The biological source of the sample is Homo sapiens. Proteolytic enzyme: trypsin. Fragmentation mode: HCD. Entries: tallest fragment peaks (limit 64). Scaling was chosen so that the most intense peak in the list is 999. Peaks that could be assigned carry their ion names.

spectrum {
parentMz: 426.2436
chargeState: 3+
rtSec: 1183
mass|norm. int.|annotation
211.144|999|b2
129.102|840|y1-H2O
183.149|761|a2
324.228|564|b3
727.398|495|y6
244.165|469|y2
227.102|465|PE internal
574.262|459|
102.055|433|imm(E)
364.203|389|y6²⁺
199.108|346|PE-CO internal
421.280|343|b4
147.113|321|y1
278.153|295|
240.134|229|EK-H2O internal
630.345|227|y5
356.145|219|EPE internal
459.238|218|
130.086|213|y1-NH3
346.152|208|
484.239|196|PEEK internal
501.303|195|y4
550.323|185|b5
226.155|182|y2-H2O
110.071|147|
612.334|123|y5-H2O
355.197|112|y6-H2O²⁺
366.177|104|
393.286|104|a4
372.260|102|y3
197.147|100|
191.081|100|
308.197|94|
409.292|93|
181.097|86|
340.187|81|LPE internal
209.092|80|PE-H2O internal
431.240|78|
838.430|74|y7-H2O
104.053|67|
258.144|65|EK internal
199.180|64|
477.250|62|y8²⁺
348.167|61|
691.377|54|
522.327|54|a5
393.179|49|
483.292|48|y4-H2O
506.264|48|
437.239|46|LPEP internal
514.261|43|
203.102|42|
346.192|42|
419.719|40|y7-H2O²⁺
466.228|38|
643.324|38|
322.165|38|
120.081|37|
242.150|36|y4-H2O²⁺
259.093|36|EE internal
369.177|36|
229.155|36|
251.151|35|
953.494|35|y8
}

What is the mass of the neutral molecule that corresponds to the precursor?
Subtract 1.00728 from the m/z and multiply the result by 3: 1275.709 Da.

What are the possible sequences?
PLLPEPEEKPK - 99%

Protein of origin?
Calpastatin (CAST, P20810), residues 351 to 361.

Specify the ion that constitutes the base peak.
Ion: b2. m/z: 211.144. Corresponds to the first 2 residues (PL), charge 1+.

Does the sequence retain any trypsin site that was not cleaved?
No missed cleavages.

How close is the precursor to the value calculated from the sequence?
m/z calculated: 426.2431. Resulting error: +1.2 ppm.